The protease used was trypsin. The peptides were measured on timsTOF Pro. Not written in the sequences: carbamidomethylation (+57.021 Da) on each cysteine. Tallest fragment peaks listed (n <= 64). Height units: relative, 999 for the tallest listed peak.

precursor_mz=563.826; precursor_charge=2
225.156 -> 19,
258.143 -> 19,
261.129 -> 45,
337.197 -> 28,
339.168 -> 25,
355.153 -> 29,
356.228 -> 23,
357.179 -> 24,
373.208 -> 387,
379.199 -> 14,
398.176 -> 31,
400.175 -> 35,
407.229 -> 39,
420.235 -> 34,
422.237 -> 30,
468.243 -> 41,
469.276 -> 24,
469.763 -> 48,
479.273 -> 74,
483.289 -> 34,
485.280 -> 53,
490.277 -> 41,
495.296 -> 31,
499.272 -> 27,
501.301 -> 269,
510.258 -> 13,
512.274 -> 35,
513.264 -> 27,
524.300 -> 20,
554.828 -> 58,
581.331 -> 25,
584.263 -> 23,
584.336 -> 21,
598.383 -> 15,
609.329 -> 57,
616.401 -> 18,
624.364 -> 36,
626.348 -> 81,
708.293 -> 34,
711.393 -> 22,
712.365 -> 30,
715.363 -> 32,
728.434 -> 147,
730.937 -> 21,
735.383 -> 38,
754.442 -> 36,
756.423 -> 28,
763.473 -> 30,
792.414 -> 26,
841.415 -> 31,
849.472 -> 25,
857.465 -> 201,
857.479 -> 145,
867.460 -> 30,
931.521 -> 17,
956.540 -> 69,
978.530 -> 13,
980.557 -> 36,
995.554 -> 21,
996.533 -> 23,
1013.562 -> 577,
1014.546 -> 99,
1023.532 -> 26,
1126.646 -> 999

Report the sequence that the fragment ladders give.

From precursor m/z 563.826 and charge 2+, the neutral mass comes to 1125.637 Da.

From a start of water plus a proton (19.018), the y ions read from the C-terminal end:
y 373.208: +354.190 = a gap (residues unknown)
y 501.301: +128.093 = K
y 728.434: +227.133 = possibly A + R, or L/I + N, or Q + V (order not shown)
y 857.479: +129.045 = E
y 956.540: +99.061 = V
y 1013.562: +57.022 = G
Interval from the last y ion to the full peptide (MH+): 113.08 = L/I

b series, reading in from the N-terminus, initial value a proton (1.007):
b 513.264: +512.257 = a gap (residues unknown)
b 626.348: +113.084 = L/I
b 754.442: +128.094 = K
b 980.557: +226.115 = possibly E + P (order not shown)
Whole peptide (MH+, less water) minus the last b ion: 128.08 = K

From b 513.264, y 728.434 and the neutral mass: 114.05 = N

That gives LGVENLK[gap 226.115]K; these steps do not settle the rest. L = Leu or Ile.

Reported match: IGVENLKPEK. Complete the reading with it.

PE accounts for the 226.115 gap (calc. 226.095).
Peptide mass: 1125.639 Da (calculated).

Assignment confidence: very strong
Assignments: y2-H2O = 258.143, int(ENL-H2O) = 339.168, int(NLK) = 356.228, int(ENL) = 357.179, y3 = 373.208, y7-H2O++ = 420.235, y8-H2O++ = 469.763, y4-H2O = 483.289, y4 = 501.301, b5 = 513.264, precursor-H2O++ = 554.828, b6-NH3 = 609.329, b6 = 626.348, y6-NH3 = 711.393, y6 = 728.434, b7 = 754.442, y7 = 857.479, y8 = 956.540, b9 = 980.557, y9-H2O = 995.554, y9-NH3 = 996.533, y9 = 1013.562, precursor = 1126.646